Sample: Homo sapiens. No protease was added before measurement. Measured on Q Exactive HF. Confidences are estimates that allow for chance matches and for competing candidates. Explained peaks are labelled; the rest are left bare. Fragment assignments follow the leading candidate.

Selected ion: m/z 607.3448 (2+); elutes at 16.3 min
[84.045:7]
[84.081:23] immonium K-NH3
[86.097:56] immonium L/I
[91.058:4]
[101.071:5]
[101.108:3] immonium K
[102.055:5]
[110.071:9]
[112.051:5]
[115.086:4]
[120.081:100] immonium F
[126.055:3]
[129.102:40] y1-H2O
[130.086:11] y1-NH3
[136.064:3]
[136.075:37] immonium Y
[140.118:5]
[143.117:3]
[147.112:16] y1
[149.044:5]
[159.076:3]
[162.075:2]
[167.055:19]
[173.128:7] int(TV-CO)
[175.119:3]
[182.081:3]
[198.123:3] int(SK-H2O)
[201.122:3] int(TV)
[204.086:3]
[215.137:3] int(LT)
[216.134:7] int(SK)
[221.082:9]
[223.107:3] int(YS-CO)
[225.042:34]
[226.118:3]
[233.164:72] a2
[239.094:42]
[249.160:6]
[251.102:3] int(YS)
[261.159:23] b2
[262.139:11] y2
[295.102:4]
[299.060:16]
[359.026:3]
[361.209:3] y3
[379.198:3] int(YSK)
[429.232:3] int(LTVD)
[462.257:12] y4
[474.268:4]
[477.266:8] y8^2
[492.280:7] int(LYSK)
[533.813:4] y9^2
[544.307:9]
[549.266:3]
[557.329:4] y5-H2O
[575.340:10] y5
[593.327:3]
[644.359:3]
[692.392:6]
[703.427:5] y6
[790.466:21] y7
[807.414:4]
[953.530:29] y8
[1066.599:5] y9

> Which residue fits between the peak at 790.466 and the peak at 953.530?
The spacing of 163.064 matches tyrosine (Y), whose residue mass is 163.063.

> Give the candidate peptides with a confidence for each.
{"FLYSKLTVDK": "99%"}

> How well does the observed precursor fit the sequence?
By calculation the m/z is 607.3450, which means an error of -0.3 ppm.

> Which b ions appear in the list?
b2.

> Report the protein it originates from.
Immunoglobulin gamma-1 heavy chain (P0DOX5), residues 407 to 416; it is shared, with other genes numbering 3.

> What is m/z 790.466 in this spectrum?
m/z 790.466 is due to y7, that is, the last 7 residues (SKLTVDK), charge 1+.